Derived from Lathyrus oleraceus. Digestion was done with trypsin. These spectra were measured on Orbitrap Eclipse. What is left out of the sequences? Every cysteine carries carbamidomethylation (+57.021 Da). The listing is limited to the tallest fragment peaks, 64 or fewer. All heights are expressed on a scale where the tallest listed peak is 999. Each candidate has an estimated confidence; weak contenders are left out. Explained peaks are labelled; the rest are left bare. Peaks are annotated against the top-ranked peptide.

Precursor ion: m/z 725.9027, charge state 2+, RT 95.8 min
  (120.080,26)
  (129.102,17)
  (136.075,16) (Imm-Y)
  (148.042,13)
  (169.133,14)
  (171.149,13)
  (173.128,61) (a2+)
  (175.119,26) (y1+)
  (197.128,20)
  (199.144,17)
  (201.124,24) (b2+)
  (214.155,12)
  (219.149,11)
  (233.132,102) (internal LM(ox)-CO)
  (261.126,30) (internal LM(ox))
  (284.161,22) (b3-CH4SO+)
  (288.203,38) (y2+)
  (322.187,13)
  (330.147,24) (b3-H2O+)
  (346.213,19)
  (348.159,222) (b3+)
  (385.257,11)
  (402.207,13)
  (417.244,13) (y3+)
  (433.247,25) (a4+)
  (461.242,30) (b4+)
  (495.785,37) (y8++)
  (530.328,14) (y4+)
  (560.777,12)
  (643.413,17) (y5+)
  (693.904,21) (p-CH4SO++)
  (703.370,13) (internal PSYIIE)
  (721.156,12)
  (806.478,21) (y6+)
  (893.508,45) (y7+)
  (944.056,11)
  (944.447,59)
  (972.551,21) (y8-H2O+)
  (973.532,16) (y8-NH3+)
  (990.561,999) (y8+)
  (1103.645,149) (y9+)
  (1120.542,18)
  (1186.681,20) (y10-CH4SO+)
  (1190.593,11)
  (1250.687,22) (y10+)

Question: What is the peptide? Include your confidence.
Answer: SLM(ox)IPSYIIELR - 99%